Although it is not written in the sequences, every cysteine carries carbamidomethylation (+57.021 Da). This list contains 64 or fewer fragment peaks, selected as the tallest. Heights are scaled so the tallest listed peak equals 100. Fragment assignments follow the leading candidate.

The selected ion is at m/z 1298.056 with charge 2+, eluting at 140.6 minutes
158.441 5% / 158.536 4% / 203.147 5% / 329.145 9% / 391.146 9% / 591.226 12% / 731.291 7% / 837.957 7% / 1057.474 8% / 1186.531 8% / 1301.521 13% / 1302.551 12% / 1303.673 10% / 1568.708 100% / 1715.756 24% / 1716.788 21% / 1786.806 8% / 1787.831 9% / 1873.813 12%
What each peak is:
y9 1057.474
y10 +E 1186.531
y14 1568.708
y15 +F 1715.756
y16 +A 1786.806
y17 +S 1873.813
b3 +MMQ 391.146
b5 +EA 591.226
int QEA 329.145
Sequence: MMQEAMSAFPGIDEAMSYAEVMR
P(correct): 90%
Monoisotopic mass: 2594.0984 Da; Share of listed intensity explained: 67%; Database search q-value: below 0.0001; Protein match: ATPase GET3 (GET3, O43681); Location: 131-153; Observed mass: 2594.097 Da

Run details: The sample was obtained from Homo sapiens. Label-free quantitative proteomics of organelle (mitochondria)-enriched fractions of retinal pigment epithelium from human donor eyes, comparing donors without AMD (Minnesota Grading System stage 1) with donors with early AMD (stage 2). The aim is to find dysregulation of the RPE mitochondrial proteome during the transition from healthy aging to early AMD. The enzyme used for digestion was trypsin. MS used: Orbitrap Fusion Lumos.